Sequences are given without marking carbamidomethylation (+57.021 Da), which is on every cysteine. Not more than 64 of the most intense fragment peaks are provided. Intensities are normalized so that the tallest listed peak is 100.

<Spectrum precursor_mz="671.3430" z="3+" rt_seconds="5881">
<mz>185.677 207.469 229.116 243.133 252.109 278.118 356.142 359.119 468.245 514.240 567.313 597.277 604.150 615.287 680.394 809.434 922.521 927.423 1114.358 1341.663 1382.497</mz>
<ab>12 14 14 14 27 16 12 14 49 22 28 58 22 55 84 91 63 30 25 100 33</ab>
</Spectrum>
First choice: HNYVTPTNYLELVTGYK [99%]
Modifications: none
Matched intensity: 67%
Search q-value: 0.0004
Precursor neutral mass: 2011.007 Da
Fragment assignments:
- 243.133: int LE
- 252.109: b2
- 468.245: y4
- 514.240: b4
- 567.313: y5
- 597.277: b5-H2O
- 615.287: b5
- 680.394: y6
- 809.434: y7
- 922.521: y8
- 927.423: b8

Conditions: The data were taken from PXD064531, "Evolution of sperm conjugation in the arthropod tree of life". Sample conditions: organism: Lepyronia quadrangularis; material: spermatostyles (pooled from several males); extract: SDS-PAGE gel slice, in-gel tryptic digest; fraction: gel slice 1. Proteins were subjected to digestion with trypsin. Tandem mass spectra were obtained on Orbitrap Fusion Lumos.